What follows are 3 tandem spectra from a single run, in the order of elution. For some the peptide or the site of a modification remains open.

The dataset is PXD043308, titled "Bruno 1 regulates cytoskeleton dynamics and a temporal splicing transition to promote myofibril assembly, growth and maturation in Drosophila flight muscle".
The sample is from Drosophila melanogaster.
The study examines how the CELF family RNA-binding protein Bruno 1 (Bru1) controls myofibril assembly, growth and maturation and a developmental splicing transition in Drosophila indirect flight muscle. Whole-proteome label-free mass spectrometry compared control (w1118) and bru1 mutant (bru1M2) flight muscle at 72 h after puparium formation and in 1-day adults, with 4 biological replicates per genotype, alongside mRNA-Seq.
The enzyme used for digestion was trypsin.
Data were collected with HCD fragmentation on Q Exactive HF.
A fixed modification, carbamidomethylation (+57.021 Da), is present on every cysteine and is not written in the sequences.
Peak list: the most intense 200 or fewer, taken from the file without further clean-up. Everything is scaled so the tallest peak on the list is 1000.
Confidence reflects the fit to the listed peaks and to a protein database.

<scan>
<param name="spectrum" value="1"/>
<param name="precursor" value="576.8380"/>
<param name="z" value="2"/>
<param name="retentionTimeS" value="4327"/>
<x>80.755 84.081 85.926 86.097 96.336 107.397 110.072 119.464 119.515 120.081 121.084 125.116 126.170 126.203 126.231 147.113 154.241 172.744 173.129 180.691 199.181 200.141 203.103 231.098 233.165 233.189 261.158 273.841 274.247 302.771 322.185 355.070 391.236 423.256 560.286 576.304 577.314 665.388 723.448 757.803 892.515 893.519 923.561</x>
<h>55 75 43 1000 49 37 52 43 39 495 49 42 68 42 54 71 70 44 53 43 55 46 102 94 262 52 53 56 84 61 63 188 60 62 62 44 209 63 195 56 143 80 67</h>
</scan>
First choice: IFNLIEYIK
Confidence in the match: 0.35
Alternatives: -
Explained peaks: immonium K-NH3 (84.081); immonium L/I (86.097); immonium F (120.081); immonium F iso1 (121.084); y1 (147.113); a2 (233.165); b2 (261.158); y3 (423.256); y5 (665.388); y7 (892.515); y7 iso1 (893.519)

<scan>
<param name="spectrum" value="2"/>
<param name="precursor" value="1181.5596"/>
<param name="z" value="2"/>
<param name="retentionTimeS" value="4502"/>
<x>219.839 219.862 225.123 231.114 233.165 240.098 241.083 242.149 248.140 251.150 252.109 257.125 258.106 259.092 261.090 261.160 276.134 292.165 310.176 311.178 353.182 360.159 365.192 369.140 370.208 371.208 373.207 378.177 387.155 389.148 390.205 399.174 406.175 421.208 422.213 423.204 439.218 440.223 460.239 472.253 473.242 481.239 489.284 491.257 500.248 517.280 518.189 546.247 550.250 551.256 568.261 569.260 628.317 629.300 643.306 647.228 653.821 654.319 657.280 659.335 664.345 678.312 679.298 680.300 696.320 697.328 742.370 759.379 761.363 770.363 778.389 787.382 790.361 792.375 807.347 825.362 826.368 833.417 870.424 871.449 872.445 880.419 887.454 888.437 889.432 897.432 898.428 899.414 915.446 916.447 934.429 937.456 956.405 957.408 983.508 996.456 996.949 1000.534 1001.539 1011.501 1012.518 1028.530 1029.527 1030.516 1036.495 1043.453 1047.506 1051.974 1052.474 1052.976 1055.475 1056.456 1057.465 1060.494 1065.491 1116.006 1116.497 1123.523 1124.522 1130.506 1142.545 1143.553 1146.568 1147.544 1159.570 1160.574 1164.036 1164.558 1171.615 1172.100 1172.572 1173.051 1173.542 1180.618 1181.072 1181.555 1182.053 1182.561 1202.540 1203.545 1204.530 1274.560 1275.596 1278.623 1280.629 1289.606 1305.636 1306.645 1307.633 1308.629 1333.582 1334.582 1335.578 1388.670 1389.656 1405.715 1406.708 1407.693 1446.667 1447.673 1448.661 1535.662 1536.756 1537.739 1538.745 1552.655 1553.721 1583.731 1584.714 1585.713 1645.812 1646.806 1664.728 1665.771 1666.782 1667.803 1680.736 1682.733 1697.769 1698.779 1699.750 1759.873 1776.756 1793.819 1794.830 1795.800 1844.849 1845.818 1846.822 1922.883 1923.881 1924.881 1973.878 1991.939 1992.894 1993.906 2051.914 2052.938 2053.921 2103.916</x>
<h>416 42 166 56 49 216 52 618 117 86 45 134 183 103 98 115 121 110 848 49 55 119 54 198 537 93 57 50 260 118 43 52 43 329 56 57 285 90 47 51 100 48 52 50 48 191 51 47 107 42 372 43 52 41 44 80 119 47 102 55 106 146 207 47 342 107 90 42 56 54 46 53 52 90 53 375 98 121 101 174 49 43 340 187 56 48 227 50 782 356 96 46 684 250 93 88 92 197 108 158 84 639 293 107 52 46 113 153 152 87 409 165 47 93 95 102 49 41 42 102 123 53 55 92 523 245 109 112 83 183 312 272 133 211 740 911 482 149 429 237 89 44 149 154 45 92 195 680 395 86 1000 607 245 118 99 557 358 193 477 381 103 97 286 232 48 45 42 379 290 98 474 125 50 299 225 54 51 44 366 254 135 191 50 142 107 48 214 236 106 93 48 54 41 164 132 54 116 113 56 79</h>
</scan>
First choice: none found

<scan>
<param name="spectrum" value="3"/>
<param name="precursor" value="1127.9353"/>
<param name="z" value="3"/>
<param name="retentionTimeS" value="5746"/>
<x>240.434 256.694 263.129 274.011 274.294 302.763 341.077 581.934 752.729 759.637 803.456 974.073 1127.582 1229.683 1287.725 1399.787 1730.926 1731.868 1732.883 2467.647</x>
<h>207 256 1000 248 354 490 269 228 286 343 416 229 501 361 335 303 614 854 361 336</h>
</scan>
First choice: unidentified